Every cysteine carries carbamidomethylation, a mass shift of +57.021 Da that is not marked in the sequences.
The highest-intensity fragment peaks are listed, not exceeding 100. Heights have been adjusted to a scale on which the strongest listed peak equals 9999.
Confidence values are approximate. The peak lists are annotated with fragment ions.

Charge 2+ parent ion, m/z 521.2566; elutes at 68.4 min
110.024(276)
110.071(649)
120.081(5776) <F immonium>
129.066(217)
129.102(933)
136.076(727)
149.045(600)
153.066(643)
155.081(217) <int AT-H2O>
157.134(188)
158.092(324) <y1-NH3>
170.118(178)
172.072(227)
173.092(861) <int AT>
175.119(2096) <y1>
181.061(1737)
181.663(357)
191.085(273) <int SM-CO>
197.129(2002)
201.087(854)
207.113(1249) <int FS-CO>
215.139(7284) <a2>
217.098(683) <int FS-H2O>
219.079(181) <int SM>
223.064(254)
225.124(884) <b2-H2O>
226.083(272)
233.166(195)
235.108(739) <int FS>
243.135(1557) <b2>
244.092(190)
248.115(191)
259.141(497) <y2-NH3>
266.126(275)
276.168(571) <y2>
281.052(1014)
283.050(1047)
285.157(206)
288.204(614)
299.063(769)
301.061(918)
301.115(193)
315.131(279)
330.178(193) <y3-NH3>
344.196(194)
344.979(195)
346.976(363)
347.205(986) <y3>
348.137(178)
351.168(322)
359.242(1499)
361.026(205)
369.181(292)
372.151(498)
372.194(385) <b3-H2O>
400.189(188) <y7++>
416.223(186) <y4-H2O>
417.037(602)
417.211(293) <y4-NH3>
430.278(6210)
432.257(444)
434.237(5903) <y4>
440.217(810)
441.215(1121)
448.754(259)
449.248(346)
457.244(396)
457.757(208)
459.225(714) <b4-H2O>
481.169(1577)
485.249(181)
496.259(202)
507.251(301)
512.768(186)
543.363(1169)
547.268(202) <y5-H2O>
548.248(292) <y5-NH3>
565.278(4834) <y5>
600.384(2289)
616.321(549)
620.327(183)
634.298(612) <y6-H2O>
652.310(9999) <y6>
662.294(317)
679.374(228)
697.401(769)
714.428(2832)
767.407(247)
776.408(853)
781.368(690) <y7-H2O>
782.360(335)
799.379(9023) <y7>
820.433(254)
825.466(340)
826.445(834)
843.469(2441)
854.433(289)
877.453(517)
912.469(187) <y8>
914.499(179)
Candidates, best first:
  ELFSMSATR 0.99
Chemical formula: C44H72N12O15S
Theoretical neutral mass: 1040.4961 Da
Bonds covered: 8 of 8
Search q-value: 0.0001
Protein: DUF3263 domain-containing protein (Rv0430, P96276)
Species: Mycobacterium tuberculosis
Neutral mass: 1040.499 Da
Stretches of unproven order: none

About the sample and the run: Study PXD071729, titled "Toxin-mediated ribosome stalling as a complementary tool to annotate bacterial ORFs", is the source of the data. Sample species: Mycobacterium tuberculosis H37Rv. Proteins were cut into peptides with trypsin. Instrument = Orbitrap Eclipse.